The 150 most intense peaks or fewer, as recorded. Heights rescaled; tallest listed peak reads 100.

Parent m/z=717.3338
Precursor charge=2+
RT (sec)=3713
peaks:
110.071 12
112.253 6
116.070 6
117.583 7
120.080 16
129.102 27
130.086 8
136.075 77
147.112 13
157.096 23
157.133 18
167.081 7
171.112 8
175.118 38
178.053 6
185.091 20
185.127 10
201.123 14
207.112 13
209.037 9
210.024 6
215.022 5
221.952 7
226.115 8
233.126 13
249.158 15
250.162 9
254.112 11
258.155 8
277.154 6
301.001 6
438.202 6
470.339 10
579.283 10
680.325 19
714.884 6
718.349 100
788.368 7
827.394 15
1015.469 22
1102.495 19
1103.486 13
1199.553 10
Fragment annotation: y1 at 175.118, y5 at 579.283, y6 at 680.325, y7 at 827.394, y9 at 1015.469, y10 at 1102.495, y11 at 1199.553, a2 at 207.112, PS-CO internal at 157.096, PS-H2O internal at 167.081, PS internal at 185.091, Imm-F at 120.080, Imm-Y at 136.075
Interpretation: YAPSSTFTAAFDR - 99%
PTMs: none; Formula: C65H92N16O21; Monoisotopic mass: 1432.6623 Da; Error: -6.4 ppm; Bond coverage: 7 of 12; Protein match: Phosphoenolpyruvate synthase (ppsA, A0A0K2G7D9); Residues: 568-580; Neutral mass: 1432.653 Da

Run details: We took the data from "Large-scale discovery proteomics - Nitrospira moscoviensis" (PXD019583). Species: Nitrospira moscoviensis. The protease used was trypsin. Source instrument: Q Exactive.